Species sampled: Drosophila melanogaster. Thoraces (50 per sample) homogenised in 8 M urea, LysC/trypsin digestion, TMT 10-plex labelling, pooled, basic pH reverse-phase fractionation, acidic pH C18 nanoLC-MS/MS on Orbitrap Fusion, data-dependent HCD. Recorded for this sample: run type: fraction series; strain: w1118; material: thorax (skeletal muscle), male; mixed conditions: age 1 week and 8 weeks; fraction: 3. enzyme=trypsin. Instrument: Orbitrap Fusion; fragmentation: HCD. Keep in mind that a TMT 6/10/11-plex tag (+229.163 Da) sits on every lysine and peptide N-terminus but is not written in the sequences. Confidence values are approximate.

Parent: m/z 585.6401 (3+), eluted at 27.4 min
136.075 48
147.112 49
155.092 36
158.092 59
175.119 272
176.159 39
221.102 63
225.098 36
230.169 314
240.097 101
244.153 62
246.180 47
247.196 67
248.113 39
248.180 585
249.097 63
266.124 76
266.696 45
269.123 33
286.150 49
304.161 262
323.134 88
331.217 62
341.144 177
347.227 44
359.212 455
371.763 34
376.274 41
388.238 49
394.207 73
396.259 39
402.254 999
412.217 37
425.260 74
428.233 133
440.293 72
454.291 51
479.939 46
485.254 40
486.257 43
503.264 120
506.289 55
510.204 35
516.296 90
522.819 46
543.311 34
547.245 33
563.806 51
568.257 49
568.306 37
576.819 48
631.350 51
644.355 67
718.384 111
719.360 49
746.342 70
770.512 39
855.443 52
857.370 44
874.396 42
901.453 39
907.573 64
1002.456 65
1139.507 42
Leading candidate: GTQQQQHSQVTQR [0.90]
Formula: C68[13C]4H120N25[15N]O25 | Theoretical neutral mass: 1753.9022 Da | Explained intensity: 18% | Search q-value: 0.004 | Species: Drosophila melanogaster | Order not fixed by the main ion series: G1-T2, Q9-Q12
Identified fragments: 158.092 = y1-NH3, 175.119 = y1, 230.169 = cleaved tag, 286.150 = y2-NH3, 388.238 = b2, 516.296 = b3, 631.350 = y5, 644.355 = b4, 718.384 = y6, 855.443 = y7